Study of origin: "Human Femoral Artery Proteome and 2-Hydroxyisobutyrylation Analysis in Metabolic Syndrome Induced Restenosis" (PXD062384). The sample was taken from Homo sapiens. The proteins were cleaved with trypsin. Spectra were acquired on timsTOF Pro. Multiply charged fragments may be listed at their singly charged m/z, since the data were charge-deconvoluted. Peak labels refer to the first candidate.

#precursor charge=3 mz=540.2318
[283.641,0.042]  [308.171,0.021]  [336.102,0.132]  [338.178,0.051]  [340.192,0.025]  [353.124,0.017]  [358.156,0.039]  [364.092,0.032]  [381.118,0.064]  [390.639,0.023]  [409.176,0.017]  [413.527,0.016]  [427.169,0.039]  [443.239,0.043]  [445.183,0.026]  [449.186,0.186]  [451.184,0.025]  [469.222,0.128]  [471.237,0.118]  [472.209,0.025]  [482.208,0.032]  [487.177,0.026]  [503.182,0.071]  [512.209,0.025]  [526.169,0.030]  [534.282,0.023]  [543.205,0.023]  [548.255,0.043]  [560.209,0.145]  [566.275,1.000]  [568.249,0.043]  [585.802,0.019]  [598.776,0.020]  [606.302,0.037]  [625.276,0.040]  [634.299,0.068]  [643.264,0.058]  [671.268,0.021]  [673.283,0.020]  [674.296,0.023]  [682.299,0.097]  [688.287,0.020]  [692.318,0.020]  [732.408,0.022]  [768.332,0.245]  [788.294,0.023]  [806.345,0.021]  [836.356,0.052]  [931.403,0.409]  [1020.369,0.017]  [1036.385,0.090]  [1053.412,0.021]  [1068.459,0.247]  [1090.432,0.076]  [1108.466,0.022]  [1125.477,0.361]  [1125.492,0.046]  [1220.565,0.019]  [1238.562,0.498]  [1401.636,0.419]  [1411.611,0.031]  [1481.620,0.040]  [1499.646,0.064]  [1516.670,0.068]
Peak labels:
mz,ion
338.178,y2
469.222,y3
566.275,y4
283.641,y4^2+
768.332,y6
931.403,y7
1068.459,y8
1125.477,y9
1238.562,y10
413.527,y10^3+
1401.636,y11
381.118,b3
688.287,b6
1053.412,b9
1108.466,y9-NH3
1220.565,y10-H2O
692.318,y11-H2O^2+
364.092,b3-NH3
671.268,b6-NH3
1036.385,b9-NH3
353.124,a3
308.171,int. LGH
445.183,int. GHYS
471.237,int. YLGH
Best candidate: CNYLGHYSDPMYR (high)
PTMs: none
Elemental formula: C71H99N19O21S2
Monoisotopic mass: 1617.6704 Da
Error: +1.9 ppm
Explained intensity: 68%
Protein match: Thrombospondin-1 (THBS1, P07996)
Stretches of unproven order: C1-N2, S8-D9, Y12-R13